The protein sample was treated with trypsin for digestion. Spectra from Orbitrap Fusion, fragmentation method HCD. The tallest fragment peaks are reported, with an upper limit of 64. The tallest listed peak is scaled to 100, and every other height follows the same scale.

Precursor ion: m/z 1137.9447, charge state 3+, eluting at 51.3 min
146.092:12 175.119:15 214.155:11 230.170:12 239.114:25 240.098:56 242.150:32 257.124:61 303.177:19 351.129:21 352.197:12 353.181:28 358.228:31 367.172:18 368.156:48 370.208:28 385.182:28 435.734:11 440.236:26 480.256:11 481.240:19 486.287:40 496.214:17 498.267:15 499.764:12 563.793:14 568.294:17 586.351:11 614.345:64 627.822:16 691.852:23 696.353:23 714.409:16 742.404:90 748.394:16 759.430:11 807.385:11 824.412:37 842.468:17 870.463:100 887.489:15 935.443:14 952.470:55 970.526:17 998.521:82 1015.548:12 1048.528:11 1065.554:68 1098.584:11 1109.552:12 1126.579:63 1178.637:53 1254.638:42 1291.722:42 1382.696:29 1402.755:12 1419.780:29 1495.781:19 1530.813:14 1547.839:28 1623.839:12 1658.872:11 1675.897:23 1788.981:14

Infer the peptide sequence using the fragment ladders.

For precursor m/z 1137.9447 and charge 3+: neutral mass 3410.812 Da.

The y ladder begins at 19.018 (water plus a proton) and is read from the C-terminus:
y1 175.119: +156.101 = R
y2 303.177: +128.058 = Q
y3 440.236: +137.059 = H
y4 568.294: +128.058 = Q
y5 696.353: +128.059 = Q
y6 824.412: +128.059 = Q
y7 952.470: +128.058 = Q
y8 1065.554: +113.084 = L/I
y9 1178.637: +113.083 = L/I
y10 1291.722: +113.085 = L/I
y11 1419.780: +128.058 = Q
y12 1547.839: +128.059 = Q
y13 1675.897: +128.058 = Q
y14 1788.981: +113.084 = L/I
The gap from the last y ion to the whole peptide (MH+) is 1622.84, which corresponds to a stretch of undetermined residues

The b ladder begins at 1.007 (a proton) and is read from the N-terminus:
b1 358.228: +357.221 = Q with the terminal +229.16
b2 486.287: +128.059 = Q
b3 614.345: +128.058 = Q
b4 742.404: +128.059 = Q
b5 870.463: +128.059 = Q
b6 998.521: +128.058 = Q
b7 1126.579: +128.058 = Q
b8 1254.638: +128.059 = Q
b9 1382.696: +128.058 = Q
b10 1495.781: +113.085 = L/I
b11 1623.839: +128.058 = Q

For the matched peptide, (+229.16)-QQQQQQQQQLQLQQQLLLQQQQHQR, the calculated mass is 3410.808 Da. The masses do not tell L from I, so that choice is not read from the ladders.

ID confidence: high
Annotated peaks:
175.119: y1
214.155: internal QL-CO
230.170: whole tag
242.150: internal QL
257.124: internal QQ
303.177: y2
358.228: b1
370.208: internal QQL
385.182: internal QQQ
440.236: y3
486.287: b2
498.267: internal QQQL
568.294: y4
586.351: a3
614.345: b3
696.353: y5
714.409: a4
742.404: b4
807.385: y6-NH3
824.412: y6
842.468: a5
870.463: b5
935.443: y7-NH3
952.470: y7
970.526: a6
998.521: b6
1048.528: y8-NH3
1065.554: y8
1098.584: a7
1109.552: b7-NH3
1126.579: b7
1178.637: y9
1254.638: b8
1291.722: y10
1382.696: b9
1402.755: y11-NH3
1419.780: y11
1495.781: b10
1530.813: y12-NH3
1547.839: y12
1623.839: b11
1658.872: y13-NH3
1675.897: y13
1788.981: y14